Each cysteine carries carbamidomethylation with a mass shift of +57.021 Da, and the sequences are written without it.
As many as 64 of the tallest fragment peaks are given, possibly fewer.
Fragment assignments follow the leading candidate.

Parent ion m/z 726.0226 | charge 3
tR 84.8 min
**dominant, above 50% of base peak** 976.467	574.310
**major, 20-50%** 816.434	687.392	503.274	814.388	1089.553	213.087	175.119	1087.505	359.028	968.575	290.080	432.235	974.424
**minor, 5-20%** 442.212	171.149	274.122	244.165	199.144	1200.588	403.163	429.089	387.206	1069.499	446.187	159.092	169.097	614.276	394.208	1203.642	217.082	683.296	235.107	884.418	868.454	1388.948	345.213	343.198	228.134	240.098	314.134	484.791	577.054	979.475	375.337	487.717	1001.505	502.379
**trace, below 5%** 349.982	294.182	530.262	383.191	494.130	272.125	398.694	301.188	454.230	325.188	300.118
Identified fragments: 175.119 y1+ +R, 432.235 y3+ +WA, 503.274 y4+ +A, 574.310 y5+ +A, 687.392 y6+ +I, 816.434 y7+ +E, 976.467 y8+ +C, 1089.553 y9+ +I, 446.187 b4+, 272.125 b5++ +P, 614.276 b6+ +A, 814.388 b8+ +SI, 974.424 b9+ +C, 487.717 b9++, 1087.505 b10+ +L, 1200.588 b11+ +I, 683.296 b7-H2O+, 398.694 b8-H2O++, 1069.499 b10-H2O+, 169.097 internal PA, 274.122 internal IC, 290.080 internal CE, 300.118 internal DSP, 387.206 internal ICL, 403.163 internal ICE, 159.092 immonium W
ID: DKDSPASICLICEIAAWAR
P(correct): 0.99
Close rivals: -
Molecular formula: C93H150N26O30S2; Matched intensity: 66%; Bonds covered: 13 of 18; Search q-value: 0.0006; Measured neutral mass: 2175.046 Da; Order not shown by the fragments: D1-S4, S7-I8, W17-A18

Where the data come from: Protease: trypsin. The instrument in this experiment was Q Exactive HF.